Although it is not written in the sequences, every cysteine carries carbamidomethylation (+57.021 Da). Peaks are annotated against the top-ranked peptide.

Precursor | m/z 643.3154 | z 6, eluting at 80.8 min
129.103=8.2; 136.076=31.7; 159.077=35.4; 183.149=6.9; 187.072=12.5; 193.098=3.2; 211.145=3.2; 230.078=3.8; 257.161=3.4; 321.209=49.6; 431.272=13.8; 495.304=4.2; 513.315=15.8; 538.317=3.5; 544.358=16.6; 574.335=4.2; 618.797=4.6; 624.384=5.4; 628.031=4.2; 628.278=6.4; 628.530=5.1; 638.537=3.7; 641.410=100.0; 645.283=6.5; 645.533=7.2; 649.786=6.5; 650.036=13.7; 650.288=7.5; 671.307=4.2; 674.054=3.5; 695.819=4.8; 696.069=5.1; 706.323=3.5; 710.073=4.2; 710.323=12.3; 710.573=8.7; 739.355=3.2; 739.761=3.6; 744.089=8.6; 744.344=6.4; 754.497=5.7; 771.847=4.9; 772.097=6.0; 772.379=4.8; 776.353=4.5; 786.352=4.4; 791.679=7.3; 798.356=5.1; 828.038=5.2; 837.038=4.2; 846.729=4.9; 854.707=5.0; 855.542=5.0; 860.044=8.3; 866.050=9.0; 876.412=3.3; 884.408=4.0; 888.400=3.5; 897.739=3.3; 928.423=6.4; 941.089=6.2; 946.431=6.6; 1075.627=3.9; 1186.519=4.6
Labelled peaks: 129.103 = y1-18, 136.076 = immonium Y, 159.077 = a2, 183.149 = int(LP-28), 187.072 = b2, 211.145 = int(LP), 230.078 = int(ND), 321.209 = y5^2, 431.272 = y3, 495.304 = int(PLQR), 538.317 = y9^2, 544.358 = y4, 624.384 = y5-17, 641.410 = y5, 754.497 = y6, 837.038 = b21^3, 855.542 = y7, 866.050 = b22^3, 946.431 = b25^3, 1075.627 = y9, 1186.519 = b20^2
Top candidate: DANDMFRKNEEVYGVHSTYDHSLAGYTLPLQRK
Chance of being right: 90%
Modified residues: none | Chemical formula: C169H256N48O54S | Precursor mass error: +0.1 ppm | Backbone bonds with an ion: 11 of 32 | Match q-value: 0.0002 | Organism: Trichoplusia ni

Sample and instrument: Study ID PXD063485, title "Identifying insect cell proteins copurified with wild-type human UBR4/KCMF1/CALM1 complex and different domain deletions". Sampled organism(s): Trichoplusia ni. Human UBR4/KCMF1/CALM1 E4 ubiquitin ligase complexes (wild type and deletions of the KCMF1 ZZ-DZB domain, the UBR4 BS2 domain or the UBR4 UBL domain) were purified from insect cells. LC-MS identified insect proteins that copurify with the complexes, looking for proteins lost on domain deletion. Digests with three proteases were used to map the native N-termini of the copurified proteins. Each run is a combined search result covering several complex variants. Experimental condition: strain: High Five cells; material: purified recombinant human UBR4/KCMF1/CALM1 complex with copurified insect proteins; extract: HisTrap affinity and size-exclusion purification. Protein cleavage by Asp-N. Data were collected with HCD fragmentation on Orbitrap Exploris 480.